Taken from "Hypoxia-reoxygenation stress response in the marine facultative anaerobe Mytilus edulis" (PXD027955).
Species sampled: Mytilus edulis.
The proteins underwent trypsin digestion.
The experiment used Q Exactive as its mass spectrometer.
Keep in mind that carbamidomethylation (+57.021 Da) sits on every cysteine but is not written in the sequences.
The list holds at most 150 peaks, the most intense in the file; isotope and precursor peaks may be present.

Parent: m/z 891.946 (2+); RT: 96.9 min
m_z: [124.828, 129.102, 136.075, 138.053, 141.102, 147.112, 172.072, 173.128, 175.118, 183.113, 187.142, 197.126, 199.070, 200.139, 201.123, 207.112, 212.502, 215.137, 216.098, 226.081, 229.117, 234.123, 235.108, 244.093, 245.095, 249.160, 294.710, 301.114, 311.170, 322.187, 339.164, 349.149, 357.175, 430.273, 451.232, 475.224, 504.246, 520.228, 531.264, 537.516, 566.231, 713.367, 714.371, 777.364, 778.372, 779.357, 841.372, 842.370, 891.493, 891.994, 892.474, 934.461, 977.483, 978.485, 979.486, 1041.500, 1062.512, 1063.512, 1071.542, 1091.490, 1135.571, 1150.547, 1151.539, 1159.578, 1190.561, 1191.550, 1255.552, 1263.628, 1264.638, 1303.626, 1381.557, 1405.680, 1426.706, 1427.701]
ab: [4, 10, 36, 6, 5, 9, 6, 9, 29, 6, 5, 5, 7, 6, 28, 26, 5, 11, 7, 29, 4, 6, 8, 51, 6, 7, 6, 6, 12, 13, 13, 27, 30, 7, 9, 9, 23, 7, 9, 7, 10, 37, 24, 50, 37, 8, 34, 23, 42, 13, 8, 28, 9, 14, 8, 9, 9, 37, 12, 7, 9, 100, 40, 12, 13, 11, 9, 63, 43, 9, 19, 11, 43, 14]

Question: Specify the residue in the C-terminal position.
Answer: Arginine, written R.

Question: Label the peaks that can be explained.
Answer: 175.118 y1, 322.187 y2, 451.232 y3, 934.461 y7, 1063.512 y8, 1150.547 y9, 1263.628 y10, 1426.706 y11, 244.093 b2, 357.175 b3, 1091.490 b9, 226.081 b2-H2O, 339.164 b3-H2O, 216.098 a2, 173.128 internal-LS-CO, 183.113 internal-LS-H2O, 201.123 internal-LS, 136.075 Imm-Y, 245.095 b2 13C, 1264.638 y10 13C, 1427.701 y11 13C

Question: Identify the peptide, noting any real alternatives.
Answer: ENIYLSENQLQEFR
P(correct): 90%

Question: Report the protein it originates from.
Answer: carbonic anhydrase (MEDL_31116, A0A8S3SKJ7), residues 237 to 250; the same sequence is also encoded elsewhere (other genes: 1).

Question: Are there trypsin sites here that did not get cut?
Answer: No, none.